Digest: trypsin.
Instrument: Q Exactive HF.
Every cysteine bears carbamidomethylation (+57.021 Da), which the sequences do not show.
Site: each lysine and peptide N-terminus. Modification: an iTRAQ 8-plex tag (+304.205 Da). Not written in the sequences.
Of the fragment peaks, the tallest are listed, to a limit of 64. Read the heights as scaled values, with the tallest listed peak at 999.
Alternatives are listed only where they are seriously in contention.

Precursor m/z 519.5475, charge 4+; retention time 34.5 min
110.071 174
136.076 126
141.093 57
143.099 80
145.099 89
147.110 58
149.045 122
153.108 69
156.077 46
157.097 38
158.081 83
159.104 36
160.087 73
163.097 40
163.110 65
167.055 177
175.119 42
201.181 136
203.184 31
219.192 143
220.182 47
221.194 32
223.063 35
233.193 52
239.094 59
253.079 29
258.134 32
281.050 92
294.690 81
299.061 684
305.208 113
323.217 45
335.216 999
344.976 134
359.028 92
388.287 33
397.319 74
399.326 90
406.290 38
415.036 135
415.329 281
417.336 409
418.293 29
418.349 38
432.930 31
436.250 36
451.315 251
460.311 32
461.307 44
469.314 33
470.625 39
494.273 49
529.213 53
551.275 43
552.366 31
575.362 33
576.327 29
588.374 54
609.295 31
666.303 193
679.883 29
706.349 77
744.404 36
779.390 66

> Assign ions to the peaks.
110.071: imm. H
294.690: y2^2
432.930: y5^3
436.250: b1
451.315: y1
470.625: y6^3
551.275: b2
575.362: y4^2
588.374: y2
666.303: b3
679.883: b6^2
744.404: b7^2
779.390: b4

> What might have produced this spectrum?
1. MDN(deam)IFKEHK: 99%

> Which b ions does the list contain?
b1, b2, b3, b4, b6 and b7.

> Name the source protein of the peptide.
Hemocyanin subunit L2 (C7M84_018733, A0A423SGU8), residues 51 to 59 (shared; other genes: 29).

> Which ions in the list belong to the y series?
y1, y2, y4, y5 and y6.

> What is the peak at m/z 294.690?
The m/z 294.690 peak is y2^2, meaning the last 2 residues (HK), charge 2+.